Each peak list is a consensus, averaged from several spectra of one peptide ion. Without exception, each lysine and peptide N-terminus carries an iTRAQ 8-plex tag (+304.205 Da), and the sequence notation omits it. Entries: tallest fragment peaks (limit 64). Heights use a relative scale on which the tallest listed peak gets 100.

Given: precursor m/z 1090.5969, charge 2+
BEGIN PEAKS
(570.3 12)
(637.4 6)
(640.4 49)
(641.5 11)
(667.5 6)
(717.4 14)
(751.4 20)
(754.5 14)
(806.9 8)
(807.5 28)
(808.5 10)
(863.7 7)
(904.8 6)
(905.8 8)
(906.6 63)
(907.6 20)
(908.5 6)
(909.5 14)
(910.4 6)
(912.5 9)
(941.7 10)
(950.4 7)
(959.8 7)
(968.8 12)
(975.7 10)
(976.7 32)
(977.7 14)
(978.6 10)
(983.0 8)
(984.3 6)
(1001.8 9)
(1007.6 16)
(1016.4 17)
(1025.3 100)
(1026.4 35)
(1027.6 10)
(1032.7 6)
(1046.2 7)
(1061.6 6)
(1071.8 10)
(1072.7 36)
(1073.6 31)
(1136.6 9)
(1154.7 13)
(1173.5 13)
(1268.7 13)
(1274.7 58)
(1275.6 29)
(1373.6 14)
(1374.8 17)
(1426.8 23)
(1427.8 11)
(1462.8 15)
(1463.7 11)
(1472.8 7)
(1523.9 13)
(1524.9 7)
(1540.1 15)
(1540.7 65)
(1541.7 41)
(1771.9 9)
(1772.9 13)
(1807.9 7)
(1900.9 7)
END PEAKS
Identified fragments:
637.4 → b4
640.4 → y6
641.5 → y6 iso1
754.5 → y7
807.5 → b6
906.6 → b7
907.6 → b7 iso1
912.5 → y9
1007.6 → b8
1136.6 → b9-H2O
1154.7 → b9
1173.5 → y11
1268.7 → b10
1274.7 → y12
1275.6 → y12 iso1
1426.8 → b12
1427.8 → b12 iso1
1472.8 → y14
1540.7 → b13
1541.7 → b13 iso1
1771.9 → y18-NH3
1807.9 → b16
Top hit: SSASAVVTFNSANPGLQIL
Match confidence: firm
Elemental formula: C89[13C]7H158N25[15N]O31 | Theoretical neutral mass: 2179.1792 Da | Matched intensity: 46% | Residues the ladder does not order: S1-S4, S11-A12, P14-L16, Q17-L19

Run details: This sample is of Arabidopsis thaliana origin. The fragments were produced by CID. The fragment scans are low resolution (about ±0.5 m/z).